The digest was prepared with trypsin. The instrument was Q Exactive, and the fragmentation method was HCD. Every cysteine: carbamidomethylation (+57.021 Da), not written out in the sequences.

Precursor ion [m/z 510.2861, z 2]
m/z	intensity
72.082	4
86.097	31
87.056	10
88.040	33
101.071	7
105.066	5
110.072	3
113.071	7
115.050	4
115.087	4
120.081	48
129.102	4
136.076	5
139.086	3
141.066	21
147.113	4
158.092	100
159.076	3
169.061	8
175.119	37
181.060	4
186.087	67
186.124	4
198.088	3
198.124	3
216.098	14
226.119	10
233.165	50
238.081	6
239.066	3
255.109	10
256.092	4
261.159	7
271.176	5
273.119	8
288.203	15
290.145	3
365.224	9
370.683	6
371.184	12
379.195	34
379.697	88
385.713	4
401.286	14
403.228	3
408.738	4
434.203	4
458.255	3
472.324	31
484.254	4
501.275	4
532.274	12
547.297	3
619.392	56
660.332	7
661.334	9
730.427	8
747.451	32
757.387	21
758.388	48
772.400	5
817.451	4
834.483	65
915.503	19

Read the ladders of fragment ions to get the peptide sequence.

Precursor m/z 510.2861 at 2+ works out to 1018.558 Da neutral mass.

y ions: C-terminus first, starting mass water plus a proton (19.018):
y1 175.119: +156.101 = R
y2 288.203: +113.084 = L/I
y3 401.286: +113.083 = L/I
y4 472.324: +71.038 = A
y5 619.392: +147.068 = F
y6 747.451: +128.059 = Q
y7 834.483: +87.032 = S
Intact peptide (MH+) less the final y ion: 185.08 = a gap (could be A + N, or G + Q, in either order)

b series, read from the N-terminus, starting from a proton (1.007):
b2 186.087: +185.080 = a gap (could be A + N, or G + Q, in either order)
b3 273.119: +87.032 = S

These singly charged ions give only part of the sequence: [185.080]SQFALLR. Leu and Ile weigh the same, so both are written L.

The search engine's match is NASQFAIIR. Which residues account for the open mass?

NA accounts for the 185.080 gap (calc. 185.080).
The whole peptide comes to 1018.556 Da, against 1018.558 measured.

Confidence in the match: near certain, 99%
Peak identities: [(175.119, "y(1)"), (288.203, "y(2)"), (401.286, "y(3)"), (472.324, "y(4)"), (619.392, "y(5)"), (747.451, "y(6)"), (834.483, "y(7)"), (186.087, "b(2)"), (273.119, "b(3)"), (271.176, "y(2)-NH3"), (730.427, "y(6)-NH3"), (817.451, "y(7)-NH3"), (408.738, "y(7)-H2O 2+"), (169.061, "b(2)-NH3"), (255.109, "b(3)-H2O"), (256.092, "b(3)-NH3"), (87.056, "a(1)"), (158.092, "a(2)"), (501.275, "p-H2O 2+"), (141.066, "int(AS-H2O)"), (159.076, "int(AS)"), (198.088, "int(SQ-H2O)"), (216.098, "int(SQ)"), (434.203, "int(ASQF)"), (86.097, "immonium L/I"), (101.071, "immonium Q"), (120.081, "immonium F")]